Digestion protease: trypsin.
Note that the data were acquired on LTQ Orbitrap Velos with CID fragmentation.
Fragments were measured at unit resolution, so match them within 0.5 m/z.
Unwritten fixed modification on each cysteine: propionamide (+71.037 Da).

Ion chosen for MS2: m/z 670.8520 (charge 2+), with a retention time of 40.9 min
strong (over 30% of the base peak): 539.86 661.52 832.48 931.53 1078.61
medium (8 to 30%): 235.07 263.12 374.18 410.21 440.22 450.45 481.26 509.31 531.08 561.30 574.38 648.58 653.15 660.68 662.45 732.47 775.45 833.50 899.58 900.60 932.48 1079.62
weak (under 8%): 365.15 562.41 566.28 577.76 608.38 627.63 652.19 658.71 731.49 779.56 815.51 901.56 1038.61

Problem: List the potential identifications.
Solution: {"YVFVGNSSLAGAR": "99%"}

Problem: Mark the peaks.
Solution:
374.18 → y4
574.38 → y6
661.52 → y7
775.45 → y8
832.48 → y9
931.53 → y10
1078.61 → y11
539.86 → y11++
263.12 → b2
410.21 → b3
509.31 → b4
566.28 → b5
1038.61 → b10
815.51 → y9-NH3
235.07 → a2
481.26 → a4
662.45 → y7 isotope
833.50 → y9 isotope
932.48 → y10 isotope
1079.62 → y11 isotope

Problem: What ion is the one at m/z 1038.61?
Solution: The ion at m/z 1038.61 is b10, corresponding to the first 10 residues (YVFVGNSSLA), charge 1+.

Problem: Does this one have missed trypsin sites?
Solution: No site was missed.

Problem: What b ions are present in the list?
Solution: b2, b3, b4, b5 and b10.

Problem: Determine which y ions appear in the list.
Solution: y4, y6, y7, y8, y9, y10 and y11.